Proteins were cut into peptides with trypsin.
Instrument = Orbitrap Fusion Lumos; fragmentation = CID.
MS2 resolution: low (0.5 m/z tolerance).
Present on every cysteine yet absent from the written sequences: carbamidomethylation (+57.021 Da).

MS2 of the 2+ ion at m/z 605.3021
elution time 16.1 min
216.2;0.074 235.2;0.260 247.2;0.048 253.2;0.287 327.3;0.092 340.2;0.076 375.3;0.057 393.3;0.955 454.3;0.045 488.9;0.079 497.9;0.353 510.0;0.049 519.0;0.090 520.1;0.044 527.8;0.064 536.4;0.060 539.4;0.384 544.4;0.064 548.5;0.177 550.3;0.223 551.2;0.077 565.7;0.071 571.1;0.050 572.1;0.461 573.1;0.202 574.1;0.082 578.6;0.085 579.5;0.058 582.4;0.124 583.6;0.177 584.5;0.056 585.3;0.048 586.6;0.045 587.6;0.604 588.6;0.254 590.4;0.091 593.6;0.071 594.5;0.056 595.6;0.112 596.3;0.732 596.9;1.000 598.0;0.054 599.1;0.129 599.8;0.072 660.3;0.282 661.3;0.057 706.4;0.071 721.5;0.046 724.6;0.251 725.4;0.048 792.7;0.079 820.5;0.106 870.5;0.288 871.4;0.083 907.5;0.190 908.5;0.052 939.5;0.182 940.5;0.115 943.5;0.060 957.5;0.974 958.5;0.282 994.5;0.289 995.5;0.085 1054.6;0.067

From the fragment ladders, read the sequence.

For precursor m/z 605.3021 and charge 2+: neutral mass 1208.590 Da.

The y ladder begins at 19.018 (water plus a proton) and is read from the C-terminus:
y2 253.2: +234.2 = a gap that fits A + Y, or F + S, or H + P, or M(+15.99) + S (order open)
y3 340.2: +87.0 = S
y5 550.3: +210.1 = a gap that fits L/I + P (order open)
y6 706.4: +156.1 = R
y7 820.5: +114.1 = N
y8 907.5: +87.0 = S
y9 994.5: +87.0 = S
Remaining mass between the last y ion and MH+: 215.1 = a gap that fits K/Q + S, or N + T (order open)

b ions in order from the N-terminus, measured from a proton (1.007):
b2 216.2: +215.2 = a gap that fits K/Q + S, or N + T (order open)
b ion 660.3: +444.1 = a stretch that the mass alone does not identify
b ion 870.5: +210.2 = a gap that fits L/I + P (order open)
b ion 957.5: +87.0 = S
b ion 1054.6: +97.1 = P
MH+ less water exceeds the last b ion by 137.0, corresponding to H

Reading, N- to C-terminus: (215.2 Da)SSNR(210.2 Da)SPH (unresolved stretches are given as masses).

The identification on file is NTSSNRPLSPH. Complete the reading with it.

215.2 = NT (calculated 215.091)
210.2 = PL (calculated 210.137)
The peptide's calculated mass is 1208.590 Da.

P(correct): 99%
Fragment assignments:
* 216.2 = b2
* 235.2 = y2-H2O
* 253.2 = y2
* 340.2 = y3
* 454.3 = y8(2+)
* 497.9 = y9(2+)
* 539.4 = y10-H2O(2+)
* 548.5 = y10(2+)
* 550.3 = y5
* 551.2 = y5 13C
* 596.3 = prec-H2O(2+)
* 660.3 = b6
* 661.3 = b6 13C
* 706.4 = y6
* 820.5 = y7
* 870.5 = b8
* 871.4 = b8 13C
* 907.5 = y8
* 908.5 = y8 13C
* 939.5 = b9-H2O
* 957.5 = b9
* 958.5 = b9 13C
* 994.5 = y9
* 995.5 = y9 13C
* 1054.6 = b10